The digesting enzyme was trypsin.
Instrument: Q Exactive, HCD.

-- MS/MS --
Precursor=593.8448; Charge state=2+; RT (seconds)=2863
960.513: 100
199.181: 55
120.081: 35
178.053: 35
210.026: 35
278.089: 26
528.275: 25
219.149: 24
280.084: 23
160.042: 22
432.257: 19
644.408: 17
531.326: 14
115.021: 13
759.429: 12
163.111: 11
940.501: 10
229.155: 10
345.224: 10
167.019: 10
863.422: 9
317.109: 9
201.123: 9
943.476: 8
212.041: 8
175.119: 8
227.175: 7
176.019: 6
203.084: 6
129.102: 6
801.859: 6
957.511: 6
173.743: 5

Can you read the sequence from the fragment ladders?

A precursor at m/z 593.8448 with charge 2+ means a neutral mass of 1185.675 Da.

In the y series, reading runs from the C-terminus and begins at water plus a proton (19.018):
y1 175.119: +156.101 = R
y3 345.224: +170.105 = maybe A + V, or G + L/I; order not shown
y4 432.257: +87.033 = S
y5 531.326: +99.069 = V
y6 644.408: +113.082 = L/I
y7 759.429: +115.021 = D
y9 960.513: +201.084 = maybe N + S; order not shown
Interval from the last y ion to the full peptide (MH+): 226.17 = tentatively L/I + L/I

Reading, N- to C-terminus: <gap 226.17><gap 201.084>DLVS<gap 170.105>R (unresolved stretches are given as masses). Mass does not tell L from I, so L stands for either.

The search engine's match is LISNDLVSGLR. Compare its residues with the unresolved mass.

226.17 = LI (calculated 226.168)
201.084 = SN (calculated 201.075)
170.105 = GL (calculated 170.106)
The whole peptide comes to 1185.672 Da, against 1185.675 measured.

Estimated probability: 0.99
Assignments: y9 = 960.51 | a2 = 199.18 | y4 = 432.26 | y6 = 644.41 | y5 = 531.33 | y7 = 759.43 | y3 = 345.22 | internal-SND = 317.11 | internal-IS = 201.12 | y1 = 175.12 | b2 = 227.18